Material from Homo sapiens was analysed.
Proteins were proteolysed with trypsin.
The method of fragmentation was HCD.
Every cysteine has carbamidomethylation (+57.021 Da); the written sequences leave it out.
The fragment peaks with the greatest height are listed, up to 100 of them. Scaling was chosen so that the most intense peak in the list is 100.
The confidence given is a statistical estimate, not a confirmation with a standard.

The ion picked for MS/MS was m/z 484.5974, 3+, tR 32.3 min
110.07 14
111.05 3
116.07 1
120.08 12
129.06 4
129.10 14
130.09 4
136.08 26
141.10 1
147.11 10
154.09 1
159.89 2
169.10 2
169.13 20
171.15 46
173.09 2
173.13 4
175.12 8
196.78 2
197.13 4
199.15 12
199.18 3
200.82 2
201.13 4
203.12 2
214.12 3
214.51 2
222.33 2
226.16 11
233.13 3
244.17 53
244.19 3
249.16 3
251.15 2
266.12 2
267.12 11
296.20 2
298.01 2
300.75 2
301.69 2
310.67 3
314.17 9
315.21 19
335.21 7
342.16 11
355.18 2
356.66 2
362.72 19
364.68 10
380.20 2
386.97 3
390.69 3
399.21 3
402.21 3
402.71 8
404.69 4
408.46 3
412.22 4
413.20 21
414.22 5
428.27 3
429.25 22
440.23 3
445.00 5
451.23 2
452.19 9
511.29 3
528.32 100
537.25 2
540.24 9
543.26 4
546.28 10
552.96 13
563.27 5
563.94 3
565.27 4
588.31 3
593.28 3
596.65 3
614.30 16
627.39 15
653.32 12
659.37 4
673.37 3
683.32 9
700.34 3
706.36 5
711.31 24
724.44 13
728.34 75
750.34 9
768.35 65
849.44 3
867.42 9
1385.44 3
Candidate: YLHEANPVVNAPK, 99%
PTMs: none
Molecular formula: C66H102N18O19
Theoretical neutral mass: 1450.7569 Da
Bond coverage: 11 of 12
Species: Homo sapiens
Stretches of unproven order: Y1-L2
Annotation:
147.11  y1 +K
244.17  y2 +P
315.21  y3 +A
429.25  y4 +N
528.32  y5 +V
627.39  y6 +V
724.44  y7 +P
362.72  y7^2
588.31  y11^2
414.22  b3 +YLH
543.26  b4 +E
614.30  b5 +A
728.34  b6 +N
364.68  b6^2
413.20  b7^2 +P
129.10  y1-18
130.09  y1-17
226.16  y2-18
412.22  y4-17
511.29  y5-17
711.31  b6-17
404.69  b7-17^2
249.16  a2
700.34  a6
141.10  AP-28 internal
169.10  AP internal
169.13  PV-28 internal
171.15  VV-28 internal
197.13  PV internal
199.15  VV internal
214.12  VN internal
251.15  LH internal
452.19  HEAN internal
110.07  imm(H)
136.08  imm(Y)